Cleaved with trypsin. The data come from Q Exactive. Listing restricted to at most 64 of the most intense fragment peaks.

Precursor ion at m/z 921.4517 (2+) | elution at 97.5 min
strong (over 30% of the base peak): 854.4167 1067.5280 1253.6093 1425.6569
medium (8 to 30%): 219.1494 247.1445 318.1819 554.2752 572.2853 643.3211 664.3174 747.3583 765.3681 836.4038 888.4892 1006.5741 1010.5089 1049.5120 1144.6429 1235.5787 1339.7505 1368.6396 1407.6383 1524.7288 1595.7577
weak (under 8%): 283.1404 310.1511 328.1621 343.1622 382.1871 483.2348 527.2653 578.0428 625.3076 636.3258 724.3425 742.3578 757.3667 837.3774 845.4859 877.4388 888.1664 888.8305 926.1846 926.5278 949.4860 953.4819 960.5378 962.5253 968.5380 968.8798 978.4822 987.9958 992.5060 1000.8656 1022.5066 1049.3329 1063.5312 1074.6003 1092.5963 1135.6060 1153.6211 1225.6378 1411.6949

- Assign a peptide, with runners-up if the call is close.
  {"FVAVGDWGGVPNAPFHTA": "very strong, 99%"}

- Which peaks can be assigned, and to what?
  y8+ at 854.42, y14+ at 1425.66, y11+ at 1067.53, y12+ at 1253.61, y5+ at 572.29, y8-H2O+ at 836.40, y6+ at 643.32, b3+ at 318.18, int PNAPFH at 664.32, b2+ at 247.14, y16+ at 1595.76, y15+ at 1524.73, y5-H2O+ at 554.28, y10+ at 1010.51, y14-H2O+ at 1407.64, y13+ at 1368.64, y11-H2O+ at 1049.51, a2+ at 219.15, y9+ at 953.48, y3+ at 328.16, y7+ at 757.37, y6-H2O+ at 625.31, int PFH at 382.19, int PNAPF at 527.27, int PFHT at 483.23, y3-H2O+ at 310.15, y10-H2O+ at 992.51, int PNA at 283.14, int AVGD at 343.16

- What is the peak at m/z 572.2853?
  m/z: 572.2853 | Ion: y5+ | Description: the last 5 residues (PFHTA), charge 1+

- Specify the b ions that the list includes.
  b2 and b3.

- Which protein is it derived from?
  Tartrate-resistant acid phosphatase type 5 (Acp5, Q05117), residues 30 to 47.